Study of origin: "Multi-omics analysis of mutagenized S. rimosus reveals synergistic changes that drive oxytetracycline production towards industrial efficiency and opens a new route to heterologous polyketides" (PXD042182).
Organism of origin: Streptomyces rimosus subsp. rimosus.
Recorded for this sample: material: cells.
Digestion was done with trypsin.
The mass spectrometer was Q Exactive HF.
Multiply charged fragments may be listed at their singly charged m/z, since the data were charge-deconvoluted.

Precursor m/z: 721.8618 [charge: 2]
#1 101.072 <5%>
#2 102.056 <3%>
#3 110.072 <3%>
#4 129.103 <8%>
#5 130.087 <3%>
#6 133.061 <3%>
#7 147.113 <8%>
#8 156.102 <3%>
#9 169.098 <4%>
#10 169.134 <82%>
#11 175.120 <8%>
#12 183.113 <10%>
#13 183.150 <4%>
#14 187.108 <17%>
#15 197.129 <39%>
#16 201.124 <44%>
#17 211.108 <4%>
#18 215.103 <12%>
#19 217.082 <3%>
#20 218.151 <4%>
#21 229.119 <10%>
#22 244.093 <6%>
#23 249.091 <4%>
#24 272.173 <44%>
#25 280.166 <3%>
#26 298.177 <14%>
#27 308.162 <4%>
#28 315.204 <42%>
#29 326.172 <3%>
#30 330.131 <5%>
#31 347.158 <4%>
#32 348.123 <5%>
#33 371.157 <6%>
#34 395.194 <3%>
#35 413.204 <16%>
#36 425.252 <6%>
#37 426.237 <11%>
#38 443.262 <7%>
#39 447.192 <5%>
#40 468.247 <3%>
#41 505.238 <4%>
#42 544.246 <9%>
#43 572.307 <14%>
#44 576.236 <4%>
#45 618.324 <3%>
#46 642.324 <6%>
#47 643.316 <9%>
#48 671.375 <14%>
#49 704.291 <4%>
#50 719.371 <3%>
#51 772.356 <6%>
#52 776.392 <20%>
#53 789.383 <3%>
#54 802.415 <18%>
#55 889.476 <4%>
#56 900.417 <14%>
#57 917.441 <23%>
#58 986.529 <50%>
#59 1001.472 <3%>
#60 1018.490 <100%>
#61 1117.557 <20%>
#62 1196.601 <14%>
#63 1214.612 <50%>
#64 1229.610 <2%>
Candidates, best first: {"EVPVTDMVEQPAK": "confident"}
PTMs: none
Mass error: -2.2 ppm
Share of listed intensity explained: 72%
Backbone bonds with an ion: 11 of 12
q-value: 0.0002
Protein: Bacterial proteasome activator (SRIMR7_20035, A0ABY3Z2E5)
Position in protein: 41-53
Taxon: Streptomyces rimosus
Fragment matches:
#1 101.072 <5%> = imm(Q)
#2 102.056 <3%> = a1
#3 110.072 <3%> = none
#4 129.103 <8%> = y1-18
#5 130.087 <3%> = y1-17
#6 133.061 <3%> = none
#7 147.113 <8%> = y1
#8 156.102 <3%> = none
#9 169.098 <4%> = internal PA
#10 169.134 <82%> = internal VP-28
#11 175.120 <8%> = none
#12 183.113 <10%> = none
#13 183.150 <4%> = none
#14 187.108 <17%> = none
#15 197.129 <39%> = internal VP
#16 201.124 <44%> = a2
#17 211.108 <4%> = b2-18
#18 215.103 <12%> = none
#19 217.082 <3%> = internal TD
#20 218.151 <4%> = y2
#21 229.119 <10%> = b2
#22 244.093 <6%> = none
#23 249.091 <4%> = none
#24 272.173 <44%> = none
#25 280.166 <3%> = none
#26 298.177 <14%> = a3
#27 308.162 <4%> = b3-18
#28 315.204 <42%> = y3
#29 326.172 <3%> = b3
#30 330.131 <5%> = none
#31 347.158 <4%> = none
#32 348.123 <5%> = internal TDM
#33 371.157 <6%> = none
#34 395.194 <3%> = none
#35 413.204 <16%> = internal PVTD
#36 425.252 <6%> = y4-18
#37 426.237 <11%> = y4-17
#38 443.262 <7%> = y4
#39 447.192 <5%> = internal VTDM
#40 468.247 <3%> = none
#41 505.238 <4%> = none
#42 544.246 <9%> = internal PVTDM
#43 572.307 <14%> = y5
#44 576.236 <4%> = none
#45 618.324 <3%> = none
#46 642.324 <6%> = none
#47 643.316 <9%> = internal PVTDMV
#48 671.375 <14%> = y6
#49 704.291 <4%> = none
#50 719.371 <3%> = none
#51 772.356 <6%> = b7
#52 776.392 <20%> = none
#53 789.383 <3%> = none
#54 802.415 <18%> = y7
#55 889.476 <4%> = none
#56 900.417 <14%> = y8-17
#57 917.441 <23%> = y8
#58 986.529 <50%> = none
#59 1001.472 <3%> = y9-17
#60 1018.490 <100%> = y9
#61 1117.557 <20%> = y10
#62 1196.601 <14%> = y11-18
#63 1214.612 <50%> = y11
#64 1229.610 <2%> = none